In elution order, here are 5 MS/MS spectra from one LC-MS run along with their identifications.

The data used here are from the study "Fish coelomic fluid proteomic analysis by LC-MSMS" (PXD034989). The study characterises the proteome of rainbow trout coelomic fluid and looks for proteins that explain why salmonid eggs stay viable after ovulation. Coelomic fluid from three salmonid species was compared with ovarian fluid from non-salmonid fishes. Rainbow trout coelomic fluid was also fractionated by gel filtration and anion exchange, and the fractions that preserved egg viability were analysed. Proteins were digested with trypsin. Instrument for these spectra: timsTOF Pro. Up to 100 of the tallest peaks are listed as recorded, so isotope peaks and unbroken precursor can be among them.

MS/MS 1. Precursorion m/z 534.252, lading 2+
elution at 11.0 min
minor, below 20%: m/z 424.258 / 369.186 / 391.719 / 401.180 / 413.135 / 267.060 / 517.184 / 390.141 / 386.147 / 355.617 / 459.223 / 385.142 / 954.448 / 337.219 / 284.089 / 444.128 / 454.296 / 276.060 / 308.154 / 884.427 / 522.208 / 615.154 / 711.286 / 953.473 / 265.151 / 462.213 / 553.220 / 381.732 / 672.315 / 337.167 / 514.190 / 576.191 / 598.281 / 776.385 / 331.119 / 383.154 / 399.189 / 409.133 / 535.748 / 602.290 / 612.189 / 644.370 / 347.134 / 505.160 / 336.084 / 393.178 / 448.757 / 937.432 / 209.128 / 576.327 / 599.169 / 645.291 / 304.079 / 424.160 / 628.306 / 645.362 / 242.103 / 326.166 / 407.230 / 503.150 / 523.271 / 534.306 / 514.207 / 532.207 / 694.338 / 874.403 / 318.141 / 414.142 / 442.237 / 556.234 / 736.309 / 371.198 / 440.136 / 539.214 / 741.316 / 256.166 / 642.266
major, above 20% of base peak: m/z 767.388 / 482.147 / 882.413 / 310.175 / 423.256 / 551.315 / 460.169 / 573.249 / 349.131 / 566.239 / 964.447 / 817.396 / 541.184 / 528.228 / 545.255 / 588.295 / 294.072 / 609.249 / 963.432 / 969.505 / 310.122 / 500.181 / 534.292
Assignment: NADSEQIYK - 99%
Marked peaks: 284.089: b3-17; 310.175: y2; 423.256: y3; 424.258: y3 13C; 517.184: b5; 551.315: y4; 767.388: y6; 882.413: y7

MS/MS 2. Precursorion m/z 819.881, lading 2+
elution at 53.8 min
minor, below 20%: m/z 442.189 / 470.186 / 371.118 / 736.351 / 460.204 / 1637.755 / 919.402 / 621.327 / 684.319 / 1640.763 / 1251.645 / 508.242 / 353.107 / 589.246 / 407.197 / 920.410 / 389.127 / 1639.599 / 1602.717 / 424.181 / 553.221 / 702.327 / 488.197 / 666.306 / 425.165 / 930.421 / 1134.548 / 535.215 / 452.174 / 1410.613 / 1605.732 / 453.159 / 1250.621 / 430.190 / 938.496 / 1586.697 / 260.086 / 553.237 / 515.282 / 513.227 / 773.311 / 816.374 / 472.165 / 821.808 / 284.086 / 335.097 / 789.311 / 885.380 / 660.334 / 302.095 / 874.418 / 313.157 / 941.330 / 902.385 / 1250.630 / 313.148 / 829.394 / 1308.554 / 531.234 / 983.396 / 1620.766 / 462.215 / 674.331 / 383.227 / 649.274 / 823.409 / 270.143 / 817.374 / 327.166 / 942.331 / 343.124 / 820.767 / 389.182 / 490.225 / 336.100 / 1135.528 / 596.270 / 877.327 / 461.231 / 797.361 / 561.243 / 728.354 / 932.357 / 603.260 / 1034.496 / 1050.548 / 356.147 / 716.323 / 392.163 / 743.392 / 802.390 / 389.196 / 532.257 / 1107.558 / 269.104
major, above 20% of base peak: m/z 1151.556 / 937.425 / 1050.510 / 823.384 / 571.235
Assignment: EGDSVTLNSDLTEMK - 99%
Marked peaks: 260.086: internal GDS; 284.086: b3-18; 302.095: b3; 371.118: b4-18; 389.127: b4; 389.182: y3-18; 407.197: y3; 430.190: internal LNSD; 460.204: a5; 470.186: b5-18; 488.197: b5; 490.225: y4-18; 508.242: y4; 571.235: b6-18; 589.246: b6; 621.327: y5; 660.334: y12-18(2+); 674.331: a7; 684.319: b7-18; 702.327: b7; 736.351: y6; 816.374: b8; 817.374: b8 13C; 823.384: y7; 885.380: b9-18; 937.425: y8; 1050.510: y9; 1151.556: y10; 1250.630: y11

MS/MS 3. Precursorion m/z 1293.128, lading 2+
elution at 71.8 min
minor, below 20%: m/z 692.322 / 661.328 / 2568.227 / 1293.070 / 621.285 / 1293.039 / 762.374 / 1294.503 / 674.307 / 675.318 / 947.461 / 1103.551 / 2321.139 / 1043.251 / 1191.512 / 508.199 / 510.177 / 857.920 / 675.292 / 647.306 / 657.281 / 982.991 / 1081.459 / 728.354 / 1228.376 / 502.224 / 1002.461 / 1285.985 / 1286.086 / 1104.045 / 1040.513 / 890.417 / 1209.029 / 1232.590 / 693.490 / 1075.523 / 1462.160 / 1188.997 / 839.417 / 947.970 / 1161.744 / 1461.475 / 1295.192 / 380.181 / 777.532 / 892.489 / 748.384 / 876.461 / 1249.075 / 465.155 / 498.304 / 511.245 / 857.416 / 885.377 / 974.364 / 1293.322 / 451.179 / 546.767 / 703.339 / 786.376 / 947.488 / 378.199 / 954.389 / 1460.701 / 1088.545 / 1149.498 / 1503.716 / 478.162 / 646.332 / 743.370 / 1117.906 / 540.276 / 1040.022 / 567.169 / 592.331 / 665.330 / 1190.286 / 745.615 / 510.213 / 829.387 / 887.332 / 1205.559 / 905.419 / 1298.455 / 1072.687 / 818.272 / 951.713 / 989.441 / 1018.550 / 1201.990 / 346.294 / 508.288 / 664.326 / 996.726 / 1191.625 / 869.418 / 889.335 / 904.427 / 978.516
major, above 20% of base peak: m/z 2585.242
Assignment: TYDQIAPGGTVQYTNTITPWSSGK - 90%
Marked peaks: 378.199: y4; 508.199: b4; 540.276: internal PGGTVQ; 621.285: b5; 661.328: y6; 664.326: a6; 674.307: b6-18; 675.292: b6-17; 692.322: b6; 762.374: y7; 890.417: y17-17(2+); 947.461: y18(2+); 947.970: y18(2+) 13C; 982.991: y19(2+); 1103.551: b11; 2321.139: y22; 2585.242: prec

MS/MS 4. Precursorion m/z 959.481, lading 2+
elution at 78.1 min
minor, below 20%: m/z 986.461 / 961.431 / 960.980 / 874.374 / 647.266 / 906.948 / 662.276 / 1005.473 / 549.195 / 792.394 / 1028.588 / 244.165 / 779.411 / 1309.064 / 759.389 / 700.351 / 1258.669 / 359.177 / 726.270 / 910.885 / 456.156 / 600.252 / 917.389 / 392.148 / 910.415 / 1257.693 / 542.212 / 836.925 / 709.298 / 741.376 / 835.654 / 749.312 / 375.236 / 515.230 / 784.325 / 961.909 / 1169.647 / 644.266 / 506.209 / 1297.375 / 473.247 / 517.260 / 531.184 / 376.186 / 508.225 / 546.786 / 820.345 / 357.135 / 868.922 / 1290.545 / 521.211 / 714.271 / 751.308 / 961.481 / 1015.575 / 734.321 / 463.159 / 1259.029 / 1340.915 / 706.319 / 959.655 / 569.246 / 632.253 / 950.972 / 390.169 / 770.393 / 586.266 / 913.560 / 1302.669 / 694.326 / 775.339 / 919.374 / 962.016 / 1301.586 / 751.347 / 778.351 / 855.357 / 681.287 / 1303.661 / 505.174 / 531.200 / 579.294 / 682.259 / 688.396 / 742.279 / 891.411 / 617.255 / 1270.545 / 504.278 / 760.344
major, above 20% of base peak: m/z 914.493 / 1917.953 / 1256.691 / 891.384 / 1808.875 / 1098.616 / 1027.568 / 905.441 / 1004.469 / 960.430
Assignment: MNSESLSAALPEALEISR - 99%
Marked peaks: 375.236: y3; 504.278: y4; 531.184: b5-18; 549.195: b5; 644.266: b6-18; 662.276: b6; 688.396: y6; 749.312: b7; 820.345: b8; 836.925: y16(2+); 874.374: b9-17; 891.384: b9; 914.493: y8; 950.972: prec-17(2+); 986.461: b10-18; 1004.469: b10; 1005.473: b10 13C; 1027.568: y9; 1098.616: y10; 1169.647: y11; 1256.691: y12; 1257.693: y12 13C; 1301.586: b13; 1917.953: prec

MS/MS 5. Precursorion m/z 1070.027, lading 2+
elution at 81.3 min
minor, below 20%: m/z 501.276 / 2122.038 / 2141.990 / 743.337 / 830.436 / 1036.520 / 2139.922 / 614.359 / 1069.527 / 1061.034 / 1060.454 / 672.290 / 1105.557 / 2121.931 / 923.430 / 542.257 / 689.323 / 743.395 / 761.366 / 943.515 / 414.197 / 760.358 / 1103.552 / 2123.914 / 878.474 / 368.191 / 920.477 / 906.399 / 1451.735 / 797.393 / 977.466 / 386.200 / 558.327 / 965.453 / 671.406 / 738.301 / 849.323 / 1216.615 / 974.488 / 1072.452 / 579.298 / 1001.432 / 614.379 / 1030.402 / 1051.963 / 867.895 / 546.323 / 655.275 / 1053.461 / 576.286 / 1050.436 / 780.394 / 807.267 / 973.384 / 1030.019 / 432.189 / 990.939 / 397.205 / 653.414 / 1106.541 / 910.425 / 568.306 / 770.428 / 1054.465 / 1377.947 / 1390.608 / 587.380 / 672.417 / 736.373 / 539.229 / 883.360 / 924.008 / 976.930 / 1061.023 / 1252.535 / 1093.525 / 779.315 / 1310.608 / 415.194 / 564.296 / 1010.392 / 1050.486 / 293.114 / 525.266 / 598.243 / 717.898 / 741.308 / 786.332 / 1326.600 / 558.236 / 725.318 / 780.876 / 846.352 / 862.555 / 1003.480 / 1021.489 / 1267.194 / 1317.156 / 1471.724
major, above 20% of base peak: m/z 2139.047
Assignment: QGDIQFAYIC[Carbamidomethyl]ISEIPQTR - 99%
Marked peaks: 386.200: a4; 414.197: b4; 501.276: y4; 542.257: b5; 614.359: y5; 672.290: b6-17; 689.323: b6; 743.337: b7-17; 743.395: y6; 760.358: b7; 830.436: y7; 906.399: b8-17; 923.430: b8; 943.515: y8; 1036.520: b9; 1061.034: prec-18(2+); 1103.552: y9; 1216.615: y10; 2139.047: prec